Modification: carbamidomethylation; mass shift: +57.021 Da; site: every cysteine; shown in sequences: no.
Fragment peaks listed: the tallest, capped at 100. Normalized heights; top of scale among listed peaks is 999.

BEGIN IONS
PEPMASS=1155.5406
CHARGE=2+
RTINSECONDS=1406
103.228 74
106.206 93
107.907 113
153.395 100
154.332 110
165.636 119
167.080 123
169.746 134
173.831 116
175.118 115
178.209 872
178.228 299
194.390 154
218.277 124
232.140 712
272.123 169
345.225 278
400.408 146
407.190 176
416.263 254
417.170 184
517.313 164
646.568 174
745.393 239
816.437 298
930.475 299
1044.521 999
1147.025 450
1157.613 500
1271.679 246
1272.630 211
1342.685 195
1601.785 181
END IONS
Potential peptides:
1) PSSYSSTGSNANINNANNTALGR - near certain, 98%
Precursor mass error: +1.5 ppm
Share of listed intensity explained: 59%
Cleavages seen: 12 of 22
Neutral mass: 2309.067 Da
Cleavage: one end was not made by the enzyme
Fragment assignments:
ion	m/z
y10	1044.521
y2	232.140
y11	1157.613
precursor-NH3^2+	1147.025
y9	930.475
y8	816.437
y3	345.225
y4	416.263
y7	745.393
y13	1342.685
b4-H2O	417.170
b3	272.123
y5	517.313
b2-H2O	167.080
y1	175.118

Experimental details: Experimental condition: run type: standard; material: synthetic tryptic peptide pool. Fragmentation: HCD; instrument: Orbitrap Fusion ETD. No biological sample was used; the peptides were synthesised.